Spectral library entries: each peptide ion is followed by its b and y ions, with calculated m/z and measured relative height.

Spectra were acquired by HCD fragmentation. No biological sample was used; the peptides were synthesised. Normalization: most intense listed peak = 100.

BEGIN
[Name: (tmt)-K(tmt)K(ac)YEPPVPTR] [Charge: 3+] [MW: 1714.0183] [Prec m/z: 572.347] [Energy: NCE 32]
peak 175.119 / 23 = y1;
peak 285.174 / 1 = y5^2;
peak 294.218 / 5 = b1^2;
peak 333.700 / 12 = y6^2;
peak 373.219 / 6 = y3;
peak 379.270 / 11 = b2^2;
peak 460.802 / 18 = b3^2;
peak 525.323 / 100 = b4^2;
peak 569.341 / 10 = y5;
peak 573.850 / 30 = b5^2;
peak 587.428 / 2 = b1;
peak 622.376 / 4 = b6^2;
peak 666.393 / 58 = y6;
peak 671.910 / 51 = b7^2;
peak 720.437 / 2 = b8^2;
peak 770.961 / 12 = b9^2;
peak 795.436 / 7 = y7;
peak 920.597 / 1 = b3;
peak 958.499 / 5 = y8;
peak 1049.640 / 8 = b4;
peak 1128.605 / 3 = y9
END

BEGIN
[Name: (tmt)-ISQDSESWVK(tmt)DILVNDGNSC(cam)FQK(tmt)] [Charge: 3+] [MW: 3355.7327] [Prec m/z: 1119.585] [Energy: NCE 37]
peak 343.254 / 32 = b1;
peak 376.276 / 47 = y1;
peak 430.286 / 13 = b2;
peak 504.334 / 19 = y2;
peak 651.403 / 15 = y3;
peak 673.372 / 43 = b4;
peak 760.404 / 4 = b5;
peak 809.946 / 13 = b10^2;
peak 811.433 / 12 = y4;
peak 812.422 / 4 = y12^2;
peak 867.459 / 100 = b11^2;
peak 889.446 / 12 = b6;
peak 898.465 / 13 = y5;
peak 924.001 / 35 = b12^2;
peak 976.478 / 12 = b7;
peak 980.543 / 29 = b13^2;
peak 1012.508 / 6 = y6;
peak 1030.077 / 15 = b14^2;
peak 1048.564 / 7 = y14^2;
peak 1069.530 / 35 = y7;
peak 1087.099 / 7 = b15^2;
peak 1098.098 / 9 = y15^2;
peak 1144.612 / 18 = b16^2;
peak 1162.558 / 6 = b8;
peak 1184.557 / 10 = y8;
peak 1261.626 / 7 = b9;
peak 1298.600 / 19 = y9;
peak 1342.691 / 4 = y19^2;
peak 1397.668 / 7 = y10;
peak 1510.752 / 9 = y11
END

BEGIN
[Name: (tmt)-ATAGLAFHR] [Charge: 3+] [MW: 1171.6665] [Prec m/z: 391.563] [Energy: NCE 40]
peak 156.593 / 8 = y2^2;
peak 175.119 / 45 = y1;
peak 230.127 / 7 = y3^2;
peak 265.645 / 2 = y4^2;
peak 301.207 / 22 = b1;
peak 312.178 / 27 = y2;
peak 402.255 / 38 = b2;
peak 459.246 / 30 = y3;
peak 473.292 / 37 = b3;
peak 530.314 / 100 = b4;
peak 643.398 / 11 = b5;
peak 700.389 / 3 = y6;
peak 714.435 / 2 = b6
END

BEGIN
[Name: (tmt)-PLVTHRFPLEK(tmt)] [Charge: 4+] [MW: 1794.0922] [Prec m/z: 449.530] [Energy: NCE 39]
peak 311.866 / 18 = b6^3;
peak 327.223 / 5 = b1;
peak 358.231 / 2 = y4^2;
peak 360.889 / 11 = b7^3;
peak 376.276 / 47 = y1;
peak 385.899 / 5 = y7^3;
peak 389.245 / 1 = b5^2;
peak 393.240 / 4 = b8^3;
peak 419.582 / 2 = y8^3;
peak 440.307 / 100 = b2;
peak 467.295 / 43 = b6^2;
peak 505.318 / 53 = y2;
peak 509.816 / 15 = y6^2;
peak 539.375 / 25 = b3;
peak 540.829 / 22 = b7^2;
peak 578.345 / 37 = y7^2;
peak 589.356 / 3 = b8^2;
peak 618.402 / 8 = y3;
peak 628.869 / 39 = y8^2;
peak 640.423 / 5 = b4;
peak 645.898 / 3 = b9^2;
peak 678.404 / 5 = y9^2;
peak 715.455 / 9 = y4;
peak 734.945 / 1 = y10^2;
peak 777.482 / 1 = b5;
peak 862.524 / 5 = y5
END

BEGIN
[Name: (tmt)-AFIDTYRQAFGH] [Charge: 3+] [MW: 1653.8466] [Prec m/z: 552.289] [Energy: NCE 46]
peak 156.077 / 100 = y1;
peak 213.098 / 28 = y2;
peak 301.207 / 32 = b1;
peak 360.167 / 4 = y3;
peak 431.204 / 5 = y4;
peak 448.276 / 35 = b2;
peak 548.803 / 15 = b7^2;
peak 559.262 / 1 = y5;
peak 561.360 / 12 = b3;
peak 604.296 / 2 = y10^2;
peak 612.832 / 5 = b8^2;
peak 648.351 / 4 = b9^2;
peak 676.387 / 40 = b4;
peak 715.363 / 1 = y6;
peak 721.885 / 1 = b10^2;
peak 777.434 / 14 = b5;
peak 878.427 / 1 = y7;
peak 940.498 / 6 = b6;
peak 979.474 / 2 = y8;
peak 1094.501 / 2 = y9
END

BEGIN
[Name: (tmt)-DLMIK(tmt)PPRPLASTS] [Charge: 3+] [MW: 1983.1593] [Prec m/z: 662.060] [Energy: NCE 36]
peak 345.197 / 29 = b1;
peak 530.335 / 100 = b5^2;
peak 589.322 / 14 = b3;
peak 627.388 / 29 = b7^2;
peak 820.492 / 29 = y13^2;
peak 925.510 / 43 = y9
END

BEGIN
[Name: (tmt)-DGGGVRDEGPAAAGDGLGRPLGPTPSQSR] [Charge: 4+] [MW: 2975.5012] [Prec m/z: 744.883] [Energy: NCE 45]
peak 175.119 / 81 = y1;
peak 262.151 / 19 = y2;
peak 345.197 / 53 = b1;
peak 386.219 / 16 = b6^2;
peak 390.210 / 8 = y3;
peak 402.219 / 14 = b2;
peak 443.733 / 49 = b7^2;
peak 459.240 / 21 = b3;
peak 477.242 / 11 = y4;
peak 508.254 / 30 = b8^2;
peak 516.262 / 85 = b4;
peak 520.280 / 5 = y10^2;
peak 536.765 / 41 = b9^2;
peak 574.294 / 63 = y5;
peak 585.291 / 20 = b10^2;
peak 598.331 / 5 = y11^2;
peak 615.330 / 49 = b5;
peak 620.810 / 60 = b11^2;
peak 626.841 / 4 = y12^2;
peak 646.659 / 3 = b19^3;
peak 656.328 / 51 = b12^2;
peak 675.342 / 10 = y6;
peak 691.847 / 14 = b13^2;
peak 711.894 / 76 = y14^2;
peak 720.357 / 15 = b14^2;
peak 735.712 / 10 = b22^3;
peak 736.033 / 8 = y23^3;
peak 771.431 / 8 = b6;
peak 772.395 / 32 = y7;
peak 777.871 / 68 = b15^2;
peak 797.918 / 13 = y16^2;
peak 806.382 / 36 = b16^2;
peak 829.416 / 73 = y8;
peak 833.437 / 10 = y17^2;
peak 862.924 / 6 = b17^2;
peak 868.956 / 8 = y18^2;
peak 878.111 / 7 = y28^3;
peak 886.458 / 7 = b7;
peak 891.434 / 8 = b18^2;
peak 904.474 / 8 = y19^2;
peak 942.500 / 25 = y9;
peak 953.000 / 4 = y20^2;
peak 981.511 / 9 = y21^2;
peak 1015.501 / 6 = b8;
peak 1039.553 / 100 = y10
END

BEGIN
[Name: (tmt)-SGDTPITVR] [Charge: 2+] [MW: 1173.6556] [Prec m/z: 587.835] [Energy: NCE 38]
peak 175.119 / 76 = y1;
peak 274.187 / 8 = y2;
peak 317.202 / 12 = b1;
peak 374.224 / 4 = b2;
peak 375.235 / 6 = y3;
peak 488.319 / 1 = y4;
peak 489.251 / 100 = b3;
peak 585.372 / 17 = y5;
peak 590.298 / 63 = b4;
peak 686.420 / 66 = y6;
peak 800.435 / 20 = b6;
peak 801.446 / 9 = y7;
peak 858.468 / 9 = y8;
peak 901.483 / 15 = b7;
peak 1000.551 / 8 = b8
END

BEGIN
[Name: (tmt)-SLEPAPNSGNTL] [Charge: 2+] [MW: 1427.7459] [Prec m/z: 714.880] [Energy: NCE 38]
peak 132.102 / 4 = y1;
peak 233.150 / 10 = y2;
peak 317.202 / 12 = b1;
peak 430.286 / 18 = b2;
peak 559.329 / 78 = b3;
peak 656.382 / 24 = b4;
peak 702.342 / 5 = y7;
peak 727.419 / 100 = b5;
peak 938.514 / 11 = b7;
peak 1025.547 / 4 = b8;
peak 1082.568 / 4 = b9;
peak 1196.611 / 3 = b10
END

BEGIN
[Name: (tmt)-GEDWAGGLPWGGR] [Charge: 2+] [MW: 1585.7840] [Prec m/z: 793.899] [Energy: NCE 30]
peak 175.119 / 9 = y1;
peak 232.140 / 2 = y2;
peak 287.192 / 4 = b1;
peak 289.162 / 3 = y3;
peak 416.234 / 11 = b2;
peak 475.241 / 2 = y4;
peak 531.261 / 100 = b3;
peak 572.294 / 20 = y5;
peak 717.341 / 8 = b4;
peak 742.399 / 5 = y7;
peak 788.378 / 13 = b5;
peak 799.421 / 16 = y8;
peak 845.399 / 5 = b6;
peak 870.458 / 13 = y9;
peak 902.421 / 19 = b7;
peak 1015.505 / 44 = b8;
peak 1056.537 / 66 = y10;
peak 1112.557 / 1 = b9;
peak 1171.564 / 9 = y11;
peak 1298.637 / 3 = b10;
peak 1300.607 / 2 = y12;
peak 1355.658 / 3 = b11;
peak 1412.680 / 4 = b12
END

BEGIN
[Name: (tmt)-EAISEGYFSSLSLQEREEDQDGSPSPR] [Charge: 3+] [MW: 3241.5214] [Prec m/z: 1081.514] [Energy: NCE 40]
peak 175.119 / 13 = y1;
peak 272.172 / 13 = y2;
peak 359.204 / 49 = y3;
peak 430.250 / 53 = b2;
peak 456.257 / 16 = y4;
peak 543.334 / 31 = b3;
peak 600.310 / 100 = y6;
peak 630.366 / 16 = b4;
peak 686.808 / 7 = y12^2;
peak 715.337 / 5 = y7;
peak 759.409 / 16 = b5;
peak 815.359 / 2 = y14^2;
peak 816.430 / 35 = b6;
peak 843.396 / 38 = y8;
peak 871.901 / 2 = y15^2;
peak 915.417 / 2 = y16^2;
peak 958.422 / 8 = y9;
peak 971.959 / 2 = y17^2;
peak 979.493 / 30 = b7;
peak 1014.018 / 3 = b16^2;
peak 1015.475 / 4 = y18^2;
peak 1058.991 / 4 = y19^2;
peak 1087.465 / 6 = y10;
peak 1126.562 / 8 = b8;
peak 1132.525 / 2 = y20^2;
peak 1143.060 / 2 = b18^2;
peak 1200.574 / 13 = b19^2;
peak 1213.594 / 7 = b9;
peak 1216.508 / 6 = y11;
peak 1242.567 / 7 = y22^2;
peak 1264.603 / 3 = b20^2;
peak 1300.626 / 4 = b10;
peak 1322.117 / 6 = b21^2;
peak 1350.605 / 5 = y24^2;
peak 1394.143 / 2 = b23^2;
peak 1442.665 / 6 = y26^2;
peak 1500.742 / 2 = b12
END

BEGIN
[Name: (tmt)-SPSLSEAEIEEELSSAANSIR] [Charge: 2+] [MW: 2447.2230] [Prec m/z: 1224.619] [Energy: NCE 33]
peak 175.119 / 35 = y1;
peak 288.203 / 7 = y2;
peak 317.202 / 100 = b1;
peak 375.235 / 8 = y3;
peak 489.278 / 9 = y4;
peak 501.287 / 14 = b3;
peak 560.315 / 11 = y5;
peak 614.371 / 31 = b4;
peak 631.352 / 6 = y6;
peak 701.403 / 18 = b5;
peak 718.384 / 11 = y7;
peak 805.416 / 25 = y8;
peak 830.446 / 34 = b6;
peak 901.483 / 17 = b7;
peak 918.500 / 28 = y9;
peak 1030.525 / 29 = b8;
peak 1047.543 / 21 = y10;
peak 1066.521 / 18 = y20^2;
peak 1143.609 / 20 = b9;
peak 1176.585 / 18 = y11;
peak 1272.652 / 14 = b10;
peak 1305.628 / 25 = y12;
peak 1401.695 / 9 = b11;
peak 1418.712 / 12 = y13;
peak 1530.737 / 11 = b12;
peak 1618.792 / 11 = y15
END

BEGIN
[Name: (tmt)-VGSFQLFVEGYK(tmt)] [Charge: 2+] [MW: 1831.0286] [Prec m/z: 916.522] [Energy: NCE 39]
peak 329.239 / 66 = b1;
peak 376.276 / 81 = y1;
peak 386.260 / 31 = b2;
peak 473.292 / 52 = b3;
peak 539.339 / 26 = y2;
peak 596.361 / 99 = y3;
peak 620.361 / 39 = b4;
peak 725.403 / 59 = y4;
peak 748.419 / 100 = b5;
peak 824.472 / 43 = y5;
peak 861.503 / 73 = b6;
peak 971.540 / 42 = y6;
peak 1008.572 / 56 = b7;
peak 1084.624 / 22 = y7;
peak 1107.640 / 33 = b8;
peak 1212.683 / 7 = y8;
peak 1236.683 / 27 = b9;
peak 1293.704 / 10 = b10;
peak 1359.751 / 6 = y9;
peak 1446.783 / 4 = y10;
peak 1456.767 / 4 = b11;
peak 1503.804 / 20 = y11
END

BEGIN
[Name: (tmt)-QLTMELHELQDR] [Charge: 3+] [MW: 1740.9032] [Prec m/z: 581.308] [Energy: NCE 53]
peak 175.119 / 50 = y1;
peak 290.146 / 6 = y2;
peak 358.229 / 100 = b1;
peak 399.199 / 1 = y6^2;
peak 418.204 / 5 = y3;
peak 471.313 / 46 = b2;
peak 531.289 / 13 = y4;
peak 572.361 / 41 = b3;
peak 660.331 / 9 = y5;
peak 703.401 / 9 = b4;
peak 797.390 / 2 = y6;
peak 832.444 / 8 = b5
END